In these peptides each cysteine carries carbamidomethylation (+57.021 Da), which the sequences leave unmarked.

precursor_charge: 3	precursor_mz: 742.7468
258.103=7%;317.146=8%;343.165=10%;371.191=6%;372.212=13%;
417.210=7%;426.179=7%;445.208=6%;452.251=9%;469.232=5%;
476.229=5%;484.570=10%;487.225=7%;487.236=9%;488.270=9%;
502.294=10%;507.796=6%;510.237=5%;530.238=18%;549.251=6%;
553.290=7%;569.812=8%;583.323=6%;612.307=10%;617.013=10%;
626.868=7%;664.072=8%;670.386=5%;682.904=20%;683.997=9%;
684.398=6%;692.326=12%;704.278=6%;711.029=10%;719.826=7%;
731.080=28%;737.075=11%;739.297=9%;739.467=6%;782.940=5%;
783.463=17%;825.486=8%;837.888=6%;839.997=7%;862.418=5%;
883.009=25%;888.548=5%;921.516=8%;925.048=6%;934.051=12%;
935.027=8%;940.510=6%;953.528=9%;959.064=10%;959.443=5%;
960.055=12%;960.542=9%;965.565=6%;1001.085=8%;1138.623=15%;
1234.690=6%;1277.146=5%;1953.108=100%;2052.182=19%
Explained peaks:
ion	m/z
b4-H2O	343.165
b6	549.251
y10^2	569.812
y12^2	682.904
prec-NH3^3	737.075
y7	825.486
y16^2	883.009
y8	953.528
y10	1138.623
y11-NH3	1234.690
y18	1953.108
y19	2052.182
Putative peptide: SSVSTSISLLLNAQLIIDHSK
Assignment confidence: 90%
Alternative assignments: none in contention
Modifications: none
Chemical formula: C97H168N26O33
Theoretical neutral mass: 2225.2267 Da
Error: -3.7 ppm
Cleavages seen: 8 of 20
Order not fixed by the main ion series: S4-T5, I7-L9, N12-A13, L15-K21

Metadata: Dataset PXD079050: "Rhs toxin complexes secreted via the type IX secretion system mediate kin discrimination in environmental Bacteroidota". Sample origin: Chryseobacterium nematophagum. Sample conditions: material: culture supernatant (secreted proteins); genotype: wild type; time: overnight culture; extract: TCA precipitation. The digesting enzyme was trypsin. Instrument of acquisition: timsTOF HT.